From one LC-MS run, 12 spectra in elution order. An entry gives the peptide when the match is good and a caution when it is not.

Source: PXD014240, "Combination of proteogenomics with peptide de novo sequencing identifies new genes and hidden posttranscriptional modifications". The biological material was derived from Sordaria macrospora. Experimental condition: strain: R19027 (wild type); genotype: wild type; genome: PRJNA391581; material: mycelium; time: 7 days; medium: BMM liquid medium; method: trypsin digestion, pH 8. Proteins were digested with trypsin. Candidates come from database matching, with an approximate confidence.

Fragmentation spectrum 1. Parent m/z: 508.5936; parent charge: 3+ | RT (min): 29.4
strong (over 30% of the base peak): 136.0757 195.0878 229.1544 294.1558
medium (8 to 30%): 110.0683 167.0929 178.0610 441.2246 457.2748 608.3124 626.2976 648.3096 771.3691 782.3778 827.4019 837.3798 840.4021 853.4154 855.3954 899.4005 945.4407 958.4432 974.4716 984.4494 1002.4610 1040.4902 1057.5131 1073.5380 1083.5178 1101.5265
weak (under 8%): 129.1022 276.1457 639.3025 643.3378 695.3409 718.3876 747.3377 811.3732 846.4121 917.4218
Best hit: GHVFGEEQRPGTPL
P(correct): 0.80
Lower-ranked matches: something unlisted 0.20
Marked peaks: a2 at 167.09, b2 at 195.09, y2 at 229.15, b3-18 at 276.15, b3 at 294.16, b4 at 441.22, b12-18(2+) at 639.30, b12(2+) at 648.31, b9 at 1040.49

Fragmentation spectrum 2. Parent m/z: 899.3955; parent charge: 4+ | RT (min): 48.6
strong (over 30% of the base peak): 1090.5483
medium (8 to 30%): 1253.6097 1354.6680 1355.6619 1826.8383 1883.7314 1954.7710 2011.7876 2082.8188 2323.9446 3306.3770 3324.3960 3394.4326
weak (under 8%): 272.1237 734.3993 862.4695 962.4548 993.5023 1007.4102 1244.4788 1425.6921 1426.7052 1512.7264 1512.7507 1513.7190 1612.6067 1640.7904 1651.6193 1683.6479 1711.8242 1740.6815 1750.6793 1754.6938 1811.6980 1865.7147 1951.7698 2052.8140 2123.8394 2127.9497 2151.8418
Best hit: (+43.01)-SAANDDAQHEHTFDSVDAGASATYPMQC(+57.02)SALRK
P(correct): 0.30
Lower-ranked matches: something unlisted 0.70
Marked peaks: y6 at 734.40, y7 at 862.47, y8 at 993.50, y9 at 1090.55, b24-17(2+) at 1244.48, y10 at 1253.61, y11 at 1354.67, y11 isotope at 1355.66, y12 at 1425.69, y12 isotope at 1426.71, y13 at 1512.73, y13 isotope at 1513.72, y15 at 1640.79, b15-18 at 1651.62, y16 at 1711.82, b16-18 at 1750.68, y17 at 1826.84, b17-18 at 1865.71, b17 at 1883.73, b18 at 1954.77, b19 at 2011.79, b20 at 2082.82, y20 at 2127.95, b21-18 at 2151.84, b23-18 at 2323.94

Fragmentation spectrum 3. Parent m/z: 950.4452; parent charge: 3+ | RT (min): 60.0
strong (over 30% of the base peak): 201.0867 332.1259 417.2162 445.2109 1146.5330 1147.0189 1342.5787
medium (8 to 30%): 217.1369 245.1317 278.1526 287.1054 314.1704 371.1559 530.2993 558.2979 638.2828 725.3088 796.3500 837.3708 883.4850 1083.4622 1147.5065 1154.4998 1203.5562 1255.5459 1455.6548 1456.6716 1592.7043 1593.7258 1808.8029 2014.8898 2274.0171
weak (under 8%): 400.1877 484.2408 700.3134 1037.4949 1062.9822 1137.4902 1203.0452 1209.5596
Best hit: AEMIIPASDISEHISTAGTEASGTSN(+0.98)MK
P(correct): 0.95
Marked peaks: b2 at 201.09, int. MI-28 at 217.14, int. MI at 245.13, y2 at 278.15, b3 at 332.13, int. PASD at 371.16, a4 at 417.22, b4 at 445.21, int. PASDI at 484.24, a5 at 530.30, b5 at 558.30, y6 at 638.28, y7 at 725.31, y8 at 796.35, y11 at 1083.46, y12-17 at 1137.49, y23(2+) at 1146.53, y12 at 1154.50, y24(2+) at 1203.05, y13 at 1255.55, y14 at 1342.58, y15 at 1455.65, y16 at 1592.70, y18 at 1808.80, y23-18 at 2274.02

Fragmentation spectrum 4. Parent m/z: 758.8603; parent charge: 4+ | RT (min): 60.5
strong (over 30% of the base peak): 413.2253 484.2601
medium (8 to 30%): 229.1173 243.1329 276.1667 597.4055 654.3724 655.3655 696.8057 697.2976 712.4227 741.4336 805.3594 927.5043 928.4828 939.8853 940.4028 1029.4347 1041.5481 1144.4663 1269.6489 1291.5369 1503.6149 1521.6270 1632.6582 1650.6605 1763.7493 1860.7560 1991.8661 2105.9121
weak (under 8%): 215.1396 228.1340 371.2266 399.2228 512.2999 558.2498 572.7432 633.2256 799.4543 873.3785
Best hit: LKELIDSQNLDLEETFDSHC(+47.98)GIAHTR
P(correct): 0.90
Marked peaks: int. EL-28 at 215.14, int. NL at 228.13, int. ID at 229.12, int. EL at 243.13, y2 at 276.17, b3 at 371.23, y3 at 413.23, y4 at 484.26, y10(2+) at 572.74, b5 at 597.41, y6 at 654.37, y12(2+) at 696.81, b6 at 712.42, b7 at 799.45, y7 at 805.36, y15-18(2+) at 873.38, b8 at 927.50, y16(2+) at 939.89, y9 at 1029.43, b9 at 1041.55, y10 at 1144.47, b11 at 1269.65, y11 at 1291.54, y13-18 at 1503.61, y13 at 1521.63, y14-18 at 1632.66, y14 at 1650.66, y15 at 1763.75, y16-18 at 1860.76, y17 at 1991.87, y18 at 2105.91

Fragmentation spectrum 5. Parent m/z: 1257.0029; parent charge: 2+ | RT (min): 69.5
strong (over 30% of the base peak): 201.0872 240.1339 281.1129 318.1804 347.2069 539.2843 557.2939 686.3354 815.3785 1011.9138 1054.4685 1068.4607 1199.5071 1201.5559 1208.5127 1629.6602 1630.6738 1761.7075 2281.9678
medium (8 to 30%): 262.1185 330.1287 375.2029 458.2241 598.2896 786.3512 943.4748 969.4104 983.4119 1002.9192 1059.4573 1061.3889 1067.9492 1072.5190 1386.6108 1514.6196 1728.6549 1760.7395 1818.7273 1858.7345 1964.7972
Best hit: AEEKVEEKEES(+79.97)DEDMGFGLFD
P(correct): 0.90
Marked peaks: b2 at 201.09, int. GFG at 262.12, y2 at 281.11, int. FGL at 318.18, b3 at 330.13, int. GFGL at 375.20, b4 at 458.22, b5-18 at 539.28, b5 at 557.29, y5 at 598.29, b6 at 686.34, y7 at 786.35, b7 at 815.38, b8 at 943.47, b19-98(2+) at 1067.95, b9 at 1072.52, b10 at 1201.56, b14-98 at 1629.66, b14-98 isotope at 1630.67, b15-98 at 1760.74, y16-98 at 1858.73, b17-98 at 1964.80, b20-98 at 2281.97

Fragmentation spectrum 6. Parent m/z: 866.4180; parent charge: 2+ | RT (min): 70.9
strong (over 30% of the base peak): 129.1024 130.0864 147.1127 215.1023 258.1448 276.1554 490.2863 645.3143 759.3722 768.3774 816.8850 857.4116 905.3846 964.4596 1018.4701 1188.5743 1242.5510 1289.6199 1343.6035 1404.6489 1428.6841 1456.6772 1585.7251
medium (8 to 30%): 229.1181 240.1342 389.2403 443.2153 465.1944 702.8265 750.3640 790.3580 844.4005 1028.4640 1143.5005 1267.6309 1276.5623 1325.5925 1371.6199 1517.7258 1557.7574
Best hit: VDIDTGIIDYDTLEK, carrying a sodium ion in place of a proton (+21.982 Da) at an undetermined site
P(correct): 0.90
Marked peaks: y1-18 at 129.10, y1-17 at 130.09, y1 at 147.11, b2 at 215.10, int. DI at 229.12, y2-18 at 258.14, y2 at 276.16, y3 at 389.24, b4 at 443.22, y4 at 490.29, y11(2+) at 645.31, y12(2+) at 702.83, y6-18 at 750.36, y13(2+) at 759.37, y6 at 768.38, y14(2+) at 816.89, precursor-18(2+) at 857.41, y7 at 905.38, b9 at 964.46, y8 at 1018.47, y10 at 1188.57, b11 at 1242.55, y11 at 1289.62, b12-18 at 1325.59, b12 at 1343.60, y12 at 1404.65, a13 at 1428.68, b13 at 1456.68, y13 at 1517.73, b14 at 1585.73

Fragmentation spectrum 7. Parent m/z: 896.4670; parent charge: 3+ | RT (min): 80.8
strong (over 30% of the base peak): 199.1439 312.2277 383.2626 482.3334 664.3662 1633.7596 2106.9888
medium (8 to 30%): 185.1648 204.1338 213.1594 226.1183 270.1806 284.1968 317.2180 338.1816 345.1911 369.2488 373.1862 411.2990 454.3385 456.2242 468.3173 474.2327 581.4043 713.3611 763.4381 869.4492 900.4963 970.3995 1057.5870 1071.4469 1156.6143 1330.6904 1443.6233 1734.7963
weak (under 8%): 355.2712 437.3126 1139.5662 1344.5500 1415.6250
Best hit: VVLVAVPGAFTPTC(+47.98)QQQHVPSYLGK
P(correct): 0.85
Lower-ranked matches: something unlisted 0.15
Marked peaks: int. VL-28 at 185.16, b2 at 199.14, y2 at 204.13, int. VL at 213.16, int. PGA at 226.12, int. VAV at 270.18, int. LVA at 284.20, b3 at 312.23, y3 at 317.22, int. PGAF at 373.19, int. VLVA at 383.26, b4 at 411.30, a5 at 454.34, int. PGAFT at 474.23, b5 at 482.33, b6 at 581.40, y6 at 664.37, y7 at 763.44, y8 at 900.50, y10 at 1156.61, y14 at 1633.76, y15 at 1734.80, y19 at 2106.99

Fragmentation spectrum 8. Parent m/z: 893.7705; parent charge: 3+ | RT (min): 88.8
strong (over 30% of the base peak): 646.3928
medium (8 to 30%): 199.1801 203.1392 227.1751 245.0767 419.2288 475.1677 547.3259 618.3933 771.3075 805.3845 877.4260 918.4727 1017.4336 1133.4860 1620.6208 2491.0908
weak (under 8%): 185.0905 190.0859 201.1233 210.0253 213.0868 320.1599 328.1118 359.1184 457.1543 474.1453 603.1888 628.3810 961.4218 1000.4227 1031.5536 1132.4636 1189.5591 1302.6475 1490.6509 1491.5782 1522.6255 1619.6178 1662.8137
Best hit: KVTAFVPNDGC(+57.02)LNFVDENDEVLLA
P(correct): 0.90
Marked peaks: y2 at 203.14, int. TAF at 320.16, int. DEN at 359.12, int. VTAF at 419.23, int. DEND at 474.15, b5 at 547.33, a6 at 618.39, b6-18 at 628.38, b6 at 646.39, b11 at 1189.56, b12 at 1302.65, b15 at 1662.81

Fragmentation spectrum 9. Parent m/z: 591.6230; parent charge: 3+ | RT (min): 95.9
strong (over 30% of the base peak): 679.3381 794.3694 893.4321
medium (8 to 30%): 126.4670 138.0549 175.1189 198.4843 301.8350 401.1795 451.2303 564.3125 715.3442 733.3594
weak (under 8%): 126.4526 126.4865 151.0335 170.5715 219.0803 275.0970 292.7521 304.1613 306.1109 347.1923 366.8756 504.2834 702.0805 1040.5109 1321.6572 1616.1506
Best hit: AM(+15.99)SILNSFVN(+0.98)DIFER
P(correct): 0.99
Marked peaks: y1 at 175.12, b2 at 219.08, y2 at 304.16, b3 at 306.11, b4-18 at 401.18, y3 at 451.23, y4 at 564.31, y5 at 679.34, b7-18 at 715.34, b7 at 733.36, y6 at 794.37, y7 at 893.43, y8 at 1040.51

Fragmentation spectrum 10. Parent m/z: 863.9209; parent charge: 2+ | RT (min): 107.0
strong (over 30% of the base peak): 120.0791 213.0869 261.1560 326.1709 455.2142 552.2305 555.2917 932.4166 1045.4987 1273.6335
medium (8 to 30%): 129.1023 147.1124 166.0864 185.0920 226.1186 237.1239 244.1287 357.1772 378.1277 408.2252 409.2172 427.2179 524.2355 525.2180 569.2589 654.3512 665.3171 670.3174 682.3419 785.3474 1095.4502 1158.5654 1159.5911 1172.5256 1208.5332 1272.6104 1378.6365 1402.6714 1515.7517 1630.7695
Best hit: PDLENLLFDDFFNK
P(correct): 0.99
Marked peaks: F immonium at 120.08, y1-18 at 129.10, y1 at 147.11, a2 at 185.09, b2 at 213.09, y2-17 at 244.13, y2 at 261.16, b3 at 326.17, int. LEN at 357.18, int. FDD at 378.13, y3 at 408.23, a4 at 427.22, b4 at 455.21, b5-17 at 552.23, y4 at 555.29, b5 at 569.26, b6-17 at 665.32, y5 at 670.32, b6 at 682.34, y6 at 785.35, y7 at 932.42, y8 at 1045.50, y10 at 1272.61

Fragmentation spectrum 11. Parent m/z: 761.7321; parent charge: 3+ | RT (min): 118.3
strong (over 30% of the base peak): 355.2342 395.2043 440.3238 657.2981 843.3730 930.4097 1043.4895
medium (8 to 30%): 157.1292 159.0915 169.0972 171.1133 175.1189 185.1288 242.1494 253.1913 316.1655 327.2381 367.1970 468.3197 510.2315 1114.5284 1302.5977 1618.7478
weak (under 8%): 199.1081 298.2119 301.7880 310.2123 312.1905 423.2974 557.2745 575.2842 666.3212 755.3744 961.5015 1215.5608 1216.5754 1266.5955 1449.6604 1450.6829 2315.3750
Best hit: ALLGIPTPAFSTALSWFDGYR
P(correct): 0.99
Marked peaks: W immonium at 159.09, int. PA at 169.10, int. LG at 171.11, y1 at 175.12, b2 at 185.13, int. PT at 199.11, b3 at 298.21, int. IPT at 312.19, int. PAF at 316.17, a4 at 327.24, b4 at 355.23, int. PTPA at 367.20, y3 at 395.20, a5 at 440.32, b5 at 468.32, y4 at 510.23, int. PAFSTA at 575.28, y5 at 657.30, y6 at 843.37, y7 at 930.41, y8 at 1043.49, y9 at 1114.53, y10 at 1215.56, y11 at 1302.60, y12 at 1449.66

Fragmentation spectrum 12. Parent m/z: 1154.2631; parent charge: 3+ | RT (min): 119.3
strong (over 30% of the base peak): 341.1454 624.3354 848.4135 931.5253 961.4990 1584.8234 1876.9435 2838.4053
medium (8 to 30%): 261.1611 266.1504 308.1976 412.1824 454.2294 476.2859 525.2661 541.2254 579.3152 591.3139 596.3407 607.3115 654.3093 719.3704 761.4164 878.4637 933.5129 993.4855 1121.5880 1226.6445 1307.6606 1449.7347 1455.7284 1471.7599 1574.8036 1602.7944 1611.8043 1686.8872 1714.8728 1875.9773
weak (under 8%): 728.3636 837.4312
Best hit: VAPDQLPPLPANEELPPAPIDSSIDKWFFISG
P(correct): 0.60
Lower-ranked matches: something unlisted 0.40
Marked peaks: int. PPA at 266.15, int. LPP at 308.20, int. PDQ at 341.15, int. APDQ at 412.18, int. PDQL at 454.23, int. PPLPA at 476.29, int. PANEE at 541.23, int. PPAPID at 591.31, a6 at 596.34, b6-17 at 607.31, b6 at 624.34, int. PANEEL at 654.31, b9 at 931.53, b15 at 1584.82, y14 at 1611.80, y17 at 1876.94